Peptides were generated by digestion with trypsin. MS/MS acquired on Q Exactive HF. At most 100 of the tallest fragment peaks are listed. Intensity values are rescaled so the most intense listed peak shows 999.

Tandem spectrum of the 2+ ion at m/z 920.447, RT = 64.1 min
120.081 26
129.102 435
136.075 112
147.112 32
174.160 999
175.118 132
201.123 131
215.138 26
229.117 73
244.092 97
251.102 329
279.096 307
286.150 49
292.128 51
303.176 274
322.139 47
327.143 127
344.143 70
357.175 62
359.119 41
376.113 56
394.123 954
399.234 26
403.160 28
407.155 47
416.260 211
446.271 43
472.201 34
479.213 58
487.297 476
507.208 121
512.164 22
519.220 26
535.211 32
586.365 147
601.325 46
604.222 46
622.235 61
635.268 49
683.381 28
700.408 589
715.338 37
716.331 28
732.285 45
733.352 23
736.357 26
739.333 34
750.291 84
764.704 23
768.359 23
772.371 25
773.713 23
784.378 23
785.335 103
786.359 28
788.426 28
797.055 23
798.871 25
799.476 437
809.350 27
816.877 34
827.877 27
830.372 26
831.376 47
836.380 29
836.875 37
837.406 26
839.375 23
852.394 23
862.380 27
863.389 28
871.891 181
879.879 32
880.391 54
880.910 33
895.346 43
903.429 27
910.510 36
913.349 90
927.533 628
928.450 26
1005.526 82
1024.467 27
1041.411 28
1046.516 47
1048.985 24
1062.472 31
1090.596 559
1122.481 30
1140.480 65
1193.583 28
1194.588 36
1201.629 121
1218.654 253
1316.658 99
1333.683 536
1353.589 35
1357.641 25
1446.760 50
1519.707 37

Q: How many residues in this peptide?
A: 15 residues in total.

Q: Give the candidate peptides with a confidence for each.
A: DYDIDQYQVNVAIQR - 0.99

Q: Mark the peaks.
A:
ion	m/z
Y immonium	136.075
y1	175.118
internal DI-CO	201.123
internal DI	229.117
internal DQ	244.092
a2	251.102
b2	279.096
y2-NH3	286.150
internal QY	292.128
y2	303.176
internal DID	344.143
internal IDQ	357.175
b3-H2O	376.113
b3	394.123
y3-NH3	399.234
internal DQY	407.155
y3	416.260
internal DIDQ	472.201
a4	479.213
y4	487.297
b4	507.208
internal DQYQ	535.211
y5	586.365
b5-H2O	604.222
b5	622.235
y6-NH3	683.381
y6	700.408
b6-H2O	732.285
b6	750.291
y7	799.476
b7-H2O	895.346
y8-NH3	910.510
b7	913.349
y8	927.533
b8	1041.411
y9	1090.596
b9	1140.480
y10-NH3	1201.629
y10	1218.654
y11-NH3	1316.658
y11	1333.683
b11	1353.589
y12	1446.760
b13-H2O	1519.707

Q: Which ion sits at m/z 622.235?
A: The ion at m/z 622.235 is b5, corresponding to the first 5 residues (DYDID), charge 1+.